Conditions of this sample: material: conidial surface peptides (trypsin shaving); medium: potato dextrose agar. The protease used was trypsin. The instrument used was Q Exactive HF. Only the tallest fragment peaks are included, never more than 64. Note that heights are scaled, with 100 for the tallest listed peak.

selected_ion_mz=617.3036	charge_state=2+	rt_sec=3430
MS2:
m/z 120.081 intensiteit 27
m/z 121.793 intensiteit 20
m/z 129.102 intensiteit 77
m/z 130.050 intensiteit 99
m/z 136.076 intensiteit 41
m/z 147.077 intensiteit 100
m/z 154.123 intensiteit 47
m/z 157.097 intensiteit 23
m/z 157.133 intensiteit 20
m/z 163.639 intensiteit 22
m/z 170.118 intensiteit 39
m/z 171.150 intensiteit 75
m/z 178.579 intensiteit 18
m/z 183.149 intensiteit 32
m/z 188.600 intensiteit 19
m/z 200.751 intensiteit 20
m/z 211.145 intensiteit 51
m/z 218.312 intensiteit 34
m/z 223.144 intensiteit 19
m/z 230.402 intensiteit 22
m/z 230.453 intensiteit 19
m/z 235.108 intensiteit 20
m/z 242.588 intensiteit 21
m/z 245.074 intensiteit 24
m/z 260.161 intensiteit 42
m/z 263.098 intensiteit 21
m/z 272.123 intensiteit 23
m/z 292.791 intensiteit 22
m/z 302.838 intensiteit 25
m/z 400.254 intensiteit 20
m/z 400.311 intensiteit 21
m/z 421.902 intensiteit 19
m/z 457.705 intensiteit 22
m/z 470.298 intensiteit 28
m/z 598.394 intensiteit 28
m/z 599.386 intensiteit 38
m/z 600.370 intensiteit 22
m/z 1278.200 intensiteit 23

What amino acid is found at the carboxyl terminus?
Glutamine [Q].

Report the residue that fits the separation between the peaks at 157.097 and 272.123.
The spacing of 115.026 matches aspartate (D), whose residue mass is 115.027.

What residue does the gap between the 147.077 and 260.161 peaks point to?
The difference is 113.084, which corresponds to leucine or isoleucine (L/I), residue mass 113.084.

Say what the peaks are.
* 147.077 = y1
* 260.161 = y2
* 470.298 = y4
* 157.097 = b2
* 272.123 = b3
* 130.050 = y1-17
* 129.102 = a2
* 120.081 = immonium F

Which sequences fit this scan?
GVDFTEDPLLQ, almost certain, 99%